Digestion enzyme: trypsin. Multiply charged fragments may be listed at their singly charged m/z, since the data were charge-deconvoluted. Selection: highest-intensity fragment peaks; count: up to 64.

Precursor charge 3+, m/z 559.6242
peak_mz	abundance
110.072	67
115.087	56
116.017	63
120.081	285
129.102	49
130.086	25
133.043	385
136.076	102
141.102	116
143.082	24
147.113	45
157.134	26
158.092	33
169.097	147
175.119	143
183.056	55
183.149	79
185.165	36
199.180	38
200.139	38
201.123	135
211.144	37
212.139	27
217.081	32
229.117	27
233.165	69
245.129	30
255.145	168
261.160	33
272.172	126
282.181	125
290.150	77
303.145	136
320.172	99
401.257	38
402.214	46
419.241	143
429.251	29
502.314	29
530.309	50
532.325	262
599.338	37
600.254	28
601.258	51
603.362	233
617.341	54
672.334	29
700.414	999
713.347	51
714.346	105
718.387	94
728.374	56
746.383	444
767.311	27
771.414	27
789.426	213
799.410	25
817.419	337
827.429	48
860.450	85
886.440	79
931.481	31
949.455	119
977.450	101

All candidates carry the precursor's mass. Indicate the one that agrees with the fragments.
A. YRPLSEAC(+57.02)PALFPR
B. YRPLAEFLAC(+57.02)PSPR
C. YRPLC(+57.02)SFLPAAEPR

Option A: YRPLSEAC(+57.02)PALFPR. Series b and y, matched ions: 14 for A, 4 for B and 4 for C.

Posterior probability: 99%
Ions assigned:
120.081,imm. F
133.043,imm. C(cam)
136.076,imm. Y
141.102,int. PA-CO
158.092,y1-NH3
169.097,int. PA
175.119,y1
183.149,int. PL-CO
201.123,int. LS
211.144,int. PL
217.081,int. SE
233.165,int. LF-CO
245.129,int. FP
255.145,y2-NH3
261.160,int. LF
272.172,y2
282.181,int. PAL
303.145,b2-NH3
320.172,b2
402.214,y3-NH3
419.241,y3
429.251,int. PALF
502.314,a4
530.309,b4
532.325,y4
603.362,y5
617.341,b5
700.414,y6
718.387,a6
728.374,b6-H2O
746.383,b6
789.426,a7
799.410,b7-H2O
817.419,b7
860.450,y7
931.481,y8
949.455,a8
977.450,b8